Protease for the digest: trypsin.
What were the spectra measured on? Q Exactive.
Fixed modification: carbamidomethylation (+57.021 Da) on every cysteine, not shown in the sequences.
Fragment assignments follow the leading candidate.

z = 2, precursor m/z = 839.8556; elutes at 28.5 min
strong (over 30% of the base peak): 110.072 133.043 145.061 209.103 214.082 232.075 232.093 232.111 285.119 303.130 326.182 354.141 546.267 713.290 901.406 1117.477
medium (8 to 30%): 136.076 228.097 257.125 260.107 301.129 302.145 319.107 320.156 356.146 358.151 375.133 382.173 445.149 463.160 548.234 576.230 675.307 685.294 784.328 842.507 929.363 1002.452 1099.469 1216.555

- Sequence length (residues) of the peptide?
  Peptide length = 16 residues.

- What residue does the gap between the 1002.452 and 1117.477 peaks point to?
  They sit 115.025 apart, and that matches aspartate (D) (residue mass 115.027).

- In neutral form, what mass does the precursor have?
  In daltons, 1677.697, from (m/z − 1.00728) × 2.

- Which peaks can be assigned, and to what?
  326.182 y3 +HAV | 546.267 y5 +GY | 675.307 y6 +E | 901.406 y8 +PE | 1002.452 y9 +T | 1117.477 y10 +D | 1216.555 y11 +V | 145.061 b2 +SG | 232.093 b3 +S | 303.130 b4 +A | 463.160 b5 +C | 1099.469 y10-H2O | 214.082 b3-H2O | 285.119 b4-H2O | 445.149 b5-H2O | 209.103 internal HA | 232.075 internal AC | 232.111 internal CV-CO | 260.107 internal CV | 301.129 internal YH | 319.107 internal SAC | 356.146 internal PEE | 358.151 internal GYH | 375.133 internal CVD | 576.230 internal PEEGY | 713.290 internal PEEGYH | 110.072 immonium H | 133.043 immonium C(cam) | 136.076 immonium Y

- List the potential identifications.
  {"SGSACVDTPEEGYHAV": "99%"}